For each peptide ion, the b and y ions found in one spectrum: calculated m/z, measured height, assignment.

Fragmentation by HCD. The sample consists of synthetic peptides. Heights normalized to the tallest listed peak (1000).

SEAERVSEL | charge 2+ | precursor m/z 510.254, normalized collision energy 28
132.102;147 (y1)
217.082;520 (b2)
261.145;22 (y2)
287.135;5 (b5^2+)
288.119;44 (b3)
336.669;11 (b6^2+)
348.177;24 (y3)
380.185;17 (b7^2+)
402.217;9 (y7^2+)
417.162;9 (b4)
444.707;26 (b8^2+)
447.245;8 (y4)
466.738;4 (y8^2+)
573.263;64 (b5)
603.346;66 (y5)
672.331;191 (b6)
732.389;174 (y6)
759.363;152 (b7)
803.426;1000 (y7)
888.406;307 (b8)
932.468;25 (y8)

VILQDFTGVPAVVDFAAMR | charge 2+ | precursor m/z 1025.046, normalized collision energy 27
175.119;22 (y1)
213.160;95 (b2)
326.244;54 (b3)
377.197;19 (y3)
448.234;23 (y4)
569.329;33 (b5)
595.302;60 (y5)
710.329;34 (y6)
716.398;45 (b6)
809.397;49 (y7)
817.445;26 (b7)
874.467;58 (b8)
908.466;29 (y8)
973.535;56 (b9)
1076.556;1000 (y10)
1175.624;53 (y11)
1232.646;191 (y12)
1333.693;182 (y13)
1595.789;93 (y15)
1723.847;22 (y16)

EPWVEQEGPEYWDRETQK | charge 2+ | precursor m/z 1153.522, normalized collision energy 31
147.113;89 (y1)
227.103;97 (b2)
275.171;141 (y2)
376.219;170 (y3)
413.182;215 (b3)
512.250;276 (b4)
641.293;166 (b5)
661.363;519 (y5)
769.350;197 (y12^2+)
769.352;197 (b6)
776.390;289 (y6)
833.379;111 (y13^2+)
897.900;235 (y14^2+)
898.394;248 (b7)
947.434;227 (y15^2+)
962.469;282 (y7)
1040.474;247 (y16^2+)
1080.469;102 (b17^2+)
1089.000;431 (y17^2+)
1125.532;272 (y8)
1351.628;450 (y10)
1408.649;1000 (y11)
1537.692;486 (y12)
1665.750;252 (y13)
1794.793;427 (y14)
1893.861;85 (y15)